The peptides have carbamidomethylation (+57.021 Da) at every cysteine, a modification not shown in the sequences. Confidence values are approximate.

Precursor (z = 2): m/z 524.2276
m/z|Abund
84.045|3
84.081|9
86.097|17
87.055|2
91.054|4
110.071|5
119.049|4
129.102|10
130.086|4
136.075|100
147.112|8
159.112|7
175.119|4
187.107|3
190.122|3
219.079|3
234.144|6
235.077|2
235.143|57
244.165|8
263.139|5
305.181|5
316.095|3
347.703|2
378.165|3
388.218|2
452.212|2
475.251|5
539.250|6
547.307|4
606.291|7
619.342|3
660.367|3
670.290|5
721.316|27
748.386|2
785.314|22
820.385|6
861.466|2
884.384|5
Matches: {"YVDMSM[+15.9949]ASK": "99%"}
PTMs: oxidation on M6; Calculated monoisotopic mass: 1046.4413 Da; Error: -0.6 ppm; Matched intensity: 78%; Bonds covered: 8 of 8; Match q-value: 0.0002; Taxon: Mytilus edulis; Precursor neutral mass: 1046.441 Da; Order taken from the database: none
Peak annotations: 136.075 = Imm-Y, 235.143 = a2, 721.316 = y7-CH4SO, 785.314 = y7, 129.102 = y1-H2O, 84.081 = Imm-K-NH3, 147.112 = y1, 606.291 = y6-CH4SO, 234.144 = y2, 539.250 = y5, 820.385 = y8-CH4SO, 670.290 = y6, 263.139 = b2, 475.251 = y5-CH4SO, 305.181 = y3, 884.384 = y8, 130.086 = y1-NH3, 378.165 = b3, 219.079 = int(MS), 452.212 = y4, 388.218 = y4-CH4SO

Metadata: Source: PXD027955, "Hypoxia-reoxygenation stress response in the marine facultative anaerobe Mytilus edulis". Organism(s): Mytilus edulis. Sample details: material: digestive gland mitochondria; extract: phosphoprotein enrichment; treatment: hypoxia-reoxygenation (10 min anoxia, 15 min reoxygenation). The peptides come from proteins digested with trypsin. Data acquired on Q Exactive.